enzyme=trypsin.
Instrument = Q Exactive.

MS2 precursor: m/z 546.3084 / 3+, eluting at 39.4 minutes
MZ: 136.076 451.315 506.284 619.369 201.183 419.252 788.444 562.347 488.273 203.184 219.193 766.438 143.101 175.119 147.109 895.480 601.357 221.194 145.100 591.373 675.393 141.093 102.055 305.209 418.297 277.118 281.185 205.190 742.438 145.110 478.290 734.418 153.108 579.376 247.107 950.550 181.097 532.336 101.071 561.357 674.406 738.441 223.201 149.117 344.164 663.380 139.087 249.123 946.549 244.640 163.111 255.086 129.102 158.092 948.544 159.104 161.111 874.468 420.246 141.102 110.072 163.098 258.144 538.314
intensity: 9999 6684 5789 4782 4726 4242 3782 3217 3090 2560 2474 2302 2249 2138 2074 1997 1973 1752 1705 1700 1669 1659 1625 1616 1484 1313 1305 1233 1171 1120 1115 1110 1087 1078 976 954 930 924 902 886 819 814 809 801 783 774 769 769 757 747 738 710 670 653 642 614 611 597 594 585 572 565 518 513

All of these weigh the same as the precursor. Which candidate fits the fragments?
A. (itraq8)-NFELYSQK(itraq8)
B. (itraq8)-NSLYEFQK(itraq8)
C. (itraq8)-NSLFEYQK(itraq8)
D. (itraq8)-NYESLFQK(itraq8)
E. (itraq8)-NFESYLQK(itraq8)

C, which is (itraq8)-NSLFEYQK(itraq8).

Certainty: firm, 99%
Fragment annotation: immonium Q (101.071); immonium E (102.055); immonium Y (136.076); internal FE-CO (249.123); internal FE (277.118); cleaved tag (305.209); b1 (419.252); y1 (451.315); a2 (478.290); b2-H2O (488.273); b2 (506.284); y2-NH3 (562.347); y2 (579.376); a3 (591.373); b3-H2O (601.357); b3 (619.369); a4 (738.441); y3 (742.438); b4 (766.438); b5 (895.480)